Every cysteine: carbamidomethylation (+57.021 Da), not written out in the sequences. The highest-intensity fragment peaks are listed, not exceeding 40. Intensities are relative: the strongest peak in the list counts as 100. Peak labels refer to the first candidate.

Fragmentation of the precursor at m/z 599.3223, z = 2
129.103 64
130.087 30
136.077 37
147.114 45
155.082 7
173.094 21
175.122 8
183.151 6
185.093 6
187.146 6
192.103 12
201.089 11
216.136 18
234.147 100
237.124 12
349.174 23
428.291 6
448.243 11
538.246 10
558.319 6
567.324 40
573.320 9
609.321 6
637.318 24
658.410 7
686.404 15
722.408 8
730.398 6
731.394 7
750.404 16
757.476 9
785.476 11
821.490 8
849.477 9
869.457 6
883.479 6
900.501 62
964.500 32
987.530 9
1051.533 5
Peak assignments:
  147.114 y1 +K
  234.147 y2 +S
  349.174 y3 +D
  448.243 y4 +V
  538.246 b4
  637.318 b5 +V
  750.404 b6 +I
  849.477 b7 +V
  964.500 b8 +D
  1051.533 b9 +S
  129.103 y1-18
  130.087 y1-17
  216.136 y2-18
  573.320 b5-64
  686.404 b6-64
  785.476 b7-64
  900.501 b8-64
  987.530 b9-64
  609.321 a5
  722.408 a6
  567.324 p-64^2
What it could be: {"RFSM(ox)VIVDSK": "99%"}
PTMs: oxidation on M4
Bond coverage: 6 of 9
Species: Bombyx mori
Observed mass: 1196.630 Da
Order taken from the database: R1-M4

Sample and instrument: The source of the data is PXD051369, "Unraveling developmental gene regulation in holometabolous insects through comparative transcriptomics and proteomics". Biological source: Bombyx mori. Sample details: material: whole animal; time: egg, freshly laid (white); stage: egg. The proteins were cleaved with trypsin. MS instrument: Orbitrap Exploris 480 | fragmentation: HCD.